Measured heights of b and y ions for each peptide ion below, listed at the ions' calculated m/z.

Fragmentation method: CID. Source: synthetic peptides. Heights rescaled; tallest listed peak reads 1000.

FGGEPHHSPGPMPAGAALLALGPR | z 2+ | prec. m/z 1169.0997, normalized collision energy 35
442.28 : 10 "y(4)"
513.31 : 20 "y(5)"
625.27 : 70 "b(6)"
626.40 : 30 "y(6)"
739.48 : 20 "y(7)"
744.92 : 70 "y(16)^2"
762.33 : 200 "b(7)"
764.34 : 10 "b(16)^2"
788.44 : 10 "y(17)^2"
810.52 : 20 "y(8)"
849.36 : 380 "b(8)"
856.97 : 100 "y(18)^2"
881.56 : 10 "y(9)"
925.50 : 30 "y(19)^2"
938.58 : 50 "y(10)"
946.42 : 20 "b(9)"
948.46 : 20 "b(20)^2"
974.02 : 450 "y(20)^2"
1003.44 : 30 "b(10)"
1005.01 : 30 "b(21)^2"
1009.62 : 10 "y(11)"
1033.52 : 10 "b(22)^2"
1067.05 : 90 "y(22)^2"
1095.57 : 20 "y(23)^2"
1106.67 : 180 "y(12)"
1231.53 : 50 "b(12)"
1237.71 : 10 "y(13)"
1334.76 : 70 "y(14)"
1391.78 : 110 "y(15)"
1399.62 : 20 "b(14)"
1488.84 : 1000 "y(16)"
1575.87 : 390 "y(17)"
1712.93 : 100 "y(18)"
1895.92 : 10 "b(20)"

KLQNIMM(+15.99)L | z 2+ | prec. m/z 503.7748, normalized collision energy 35
242.19 : 30 "b(2)"
242.65 : 10 "b(4)^2"
279.14 : 290 "y(2)"
364.71 : 50 "b(6)^2"
370.24 : 140 "b(3)"
410.18 : 380 "y(3)"
438.23 : 1000 "b(7)^2"
484.29 : 70 "b(4)"
523.26 : 70 "y(4)"
597.37 : 360 "b(5)"
637.30 : 150 "y(5)"
728.41 : 390 "b(6)"
765.36 : 40 "y(6)"
875.45 : 200 "b(7)"

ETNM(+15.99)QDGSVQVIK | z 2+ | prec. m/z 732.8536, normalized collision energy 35
260.20 : 480 "y(2)"
345.14 : 20 "b(3)"
359.27 : 410 "y(3)"
487.32 : 1000 "y(4)"
492.18 : 50 "b(4)"
560.79 : 190 "y(10)^2"
586.39 : 440 "y(5)"
617.81 : 540 "y(11)^2"
620.23 : 50 "b(5)"
668.33 : 30 "y(12)^2"
673.42 : 190 "y(6)"
792.28 : 10 "b(7)"
845.47 : 700 "y(8)"
879.31 : 20 "b(8)"
973.53 : 440 "y(9)"
978.38 : 90 "b(9)"
1106.44 : 90 "b(10)"
1120.57 : 70 "y(10)"
1205.51 : 120 "b(11)"
1234.61 : 20 "y(11)"
1318.59 : 230 "b(12)"

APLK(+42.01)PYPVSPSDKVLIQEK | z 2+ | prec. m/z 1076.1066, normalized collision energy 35
404.21 : 50 "y(3)"
452.29 : 350 "b(4)"
517.30 : 80 "y(4)"
549.34 : 20 "b(5)"
622.35 : 20 "y(11)^2"
630.38 : 80 "y(5)"
671.88 : 10 "y(12)^2"
712.40 : 220 "b(6)"
720.41 : 190 "y(13)^2"
729.45 : 50 "y(6)"
801.94 : 50 "y(14)^2"
809.46 : 20 "b(7)"
817.96 : 10 "b(15)^2"
850.47 : 590 "y(15)^2"
857.55 : 230 "y(7)"
874.50 : 30 "b(16)^2"
908.52 : 170 "b(8)"
935.52 : 590 "y(16)^2"
938.53 : 20 "b(17)^2"
972.57 : 20 "y(8)"
992.06 : 250 "y(17)^2"
995.56 : 100 "b(9)"
1003.05 : 110 "b(18)^2"
1040.59 : 190 "y(18)^2"
1059.60 : 80 "y(9)"
1156.66 : 200 "y(10)"
1179.64 : 10 "b(11)"
1243.69 : 230 "y(11)"
1294.67 : 160 "b(12)"
1342.76 : 30 "y(12)"
1422.76 : 50 "b(13)"
1439.81 : 520 "y(13)"
1521.83 : 70 "b(14)"
1602.87 : 50 "y(14)"
1634.92 : 70 "b(15)"
1699.93 : 1000 "y(15)"
1748.00 : 170 "b(16)"
1870.03 : 20 "y(16)"
1876.06 : 20 "b(17)"
1983.12 : 10 "y(17)"

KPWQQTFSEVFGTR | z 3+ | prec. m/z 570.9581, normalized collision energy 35
175.12 : 20 "y(1)"
226.15 : 30 "b(2)"
240.63 : 20 "y(4)^2"
276.17 : 60 "y(2)"
290.17 : 50 "y(5)^2"
333.19 : 510 "y(3)"
334.68 : 60 "b(5)^2"
354.69 : 10 "y(6)^2"
385.20 : 60 "b(6)^2"
398.20 : 90 "y(7)^2"
412.23 : 30 "b(3)"
458.74 : 100 "b(7)^2"
471.74 : 70 "y(8)^2"
480.26 : 1000 "y(4)"
502.25 : 80 "b(8)^2"
522.26 : 20 "y(9)^2"
540.29 : 80 "b(4)"
579.32 : 280 "y(5)"
616.31 : 670 "b(10)^2"
650.32 : 10 "y(11)^2"
668.35 : 30 "b(5)"
689.84 : 430 "b(11)^2"
708.37 : 130 "y(6)"
718.35 : 90 "b(12)^2"
743.36 : 100 "y(12)^2"
768.88 : 20 "b(13)^2"
769.40 : 90 "b(6)"
795.40 : 280 "y(7)"
916.47 : 110 "b(7)"
942.47 : 50 "y(8)"
1003.50 : 30 "b(8)"
1132.54 : 50 "b(9)"
1231.61 : 10 "b(10)"

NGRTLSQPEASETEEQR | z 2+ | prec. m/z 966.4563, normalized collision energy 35
303.18 : 246 "y(2)"
328.17 : 53 "b(3)"
429.22 : 53 "b(4)"
432.22 : 175 "y(3)"
542.30 : 53 "b(5)"
561.26 : 35 "y(4)"
629.34 : 70 "b(6)"
662.31 : 404 "y(5)"
757.40 : 456 "b(7)"
791.35 : 53 "y(6)"
802.87 : 53 "y(14)^2"
854.45 : 35 "b(8)"
878.39 : 158 "y(7)"
879.40 : 53 "b(16)^2"
880.92 : 175 "y(15)^2"
909.43 : 140 "y(16)^2"
949.42 : 1000 "y(8)"
983.49 : 438 "b(9)"
1054.53 : 140 "b(10)"
1078.46 : 53 "y(9)"
1141.56 : 105 "b(11)"
1175.52 : 1000 "y(10)"
1270.60 : 404 "b(12)"
1303.58 : 88 "y(11)"
1371.65 : 35 "b(13)"
1390.61 : 246 "y(12)"
1500.69 : 298 "b(14)"
1503.69 : 140 "y(13)"
1604.74 : 175 "y(14)"
1629.74 : 544 "b(15)"
1757.79 : 158 "b(16)"

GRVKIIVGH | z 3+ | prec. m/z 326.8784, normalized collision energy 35
156.08 : 360 "y(1)"
157.10 : 30 "b(3)^2"
213.10 : 420 "y(2)"
214.13 : 110 "b(2)"
221.15 : 60 "b(4)^2"
269.67 : 270 "y(5)^2"
277.69 : 650 "b(5)^2"
312.17 : 1000 "y(3)"
313.20 : 220 "b(3)"
334.23 : 170 "b(6)^2"
383.25 : 60 "y(7)^2"
412.28 : 60 "b(8)^2"
425.25 : 720 "y(4)"
441.29 : 810 "b(4)"
538.33 : 110 "y(5)"
554.38 : 130 "b(5)"

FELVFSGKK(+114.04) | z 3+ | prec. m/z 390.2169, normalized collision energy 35
261.16 : 50 "y(1)"
267.16 : 110 "y(4)^2"
277.12 : 890 "b(2)"
340.69 : 180 "y(5)^2"
446.27 : 140 "y(3)"
446.77 : 1000 "y(7)^2"
489.27 : 140 "b(4)"
511.29 : 90 "y(8)^2"
533.30 : 310 "y(4)"
636.34 : 60 "b(5)"
680.37 : 540 "y(5)"
779.44 : 30 "y(6)"

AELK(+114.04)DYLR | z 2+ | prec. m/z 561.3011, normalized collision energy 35
175.12 : 80 "y(1)"
201.09 : 90 "b(2)"
278.66 : 10 "b(4)^2"
288.20 : 70 "y(2)"
314.17 : 50 "b(3)"
404.72 : 80 "y(5)^2"
451.27 : 210 "y(3)"
461.26 : 1000 "y(6)^2"
525.78 : 40 "y(7)^2"
566.29 : 90 "y(4)"
671.34 : 80 "b(5)"
808.43 : 270 "y(5)"
834.40 : 50 "b(6)"
921.52 : 180 "y(6)"
947.48 : 100 "b(7)"

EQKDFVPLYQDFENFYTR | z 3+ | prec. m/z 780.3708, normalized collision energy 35
258.11 : 10 "b(2)"
276.17 : 40 "y(2)"
374.19 : 20 "b(6)^2"
422.71 : 20 "b(7)^2"
439.23 : 90 "y(3)"
479.26 : 20 "b(8)^2"
488.73 : 40 "y(7)^2"
501.23 : 30 "b(4)"
546.24 : 50 "y(8)^2"
560.79 : 60 "b(9)^2"
586.30 : 110 "y(4)"
610.27 : 120 "y(9)^2"
624.82 : 70 "b(10)^2"
648.30 : 50 "b(5)"
682.33 : 50 "b(11)^2"
691.80 : 100 "y(10)^2"
700.34 : 210 "y(5)"
747.37 : 370 "b(6)"
748.35 : 330 "y(11)^2"
755.86 : 120 "b(12)^2"
796.87 : 1000 "y(12)^2"
820.39 : 70 "b(13)^2"
829.38 : 160 "y(6)"
844.42 : 20 "b(7)"
846.41 : 60 "y(13)^2"
877.41 : 60 "b(14)^2"
919.94 : 20 "y(14)^2"
950.94 : 40 "b(15)^2"
957.50 : 60 "b(8)"
976.45 : 140 "y(7)"
977.45 : 90 "y(15)^2"
1032.47 : 100 "b(16)^2"
1041.50 : 40 "y(16)^2"
1083.00 : 50 "b(17)^2"
1091.48 : 220 "y(8)"
1105.53 : 20 "y(17)^2"
1120.57 : 60 "b(9)"
1219.54 : 90 "y(9)"
1248.63 : 10 "b(10)"
1382.60 : 30 "y(10)"

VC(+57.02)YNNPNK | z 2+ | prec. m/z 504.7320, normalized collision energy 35
147.11 : 20 "y(1)"
260.11 : 290 "b(2)"
261.16 : 40 "y(2)"
358.21 : 130 "y(3)"
375.18 : 50 "y(6)^2"
423.17 : 60 "b(3)"
455.20 : 340 "y(7)^2"
472.25 : 150 "y(4)"
537.21 : 30 "b(4)"
586.29 : 140 "y(5)"
651.26 : 140 "b(5)"
748.31 : 30 "b(6)"
749.36 : 1000 "y(6)"
862.35 : 50 "b(7)"
909.39 : 100 "y(7)"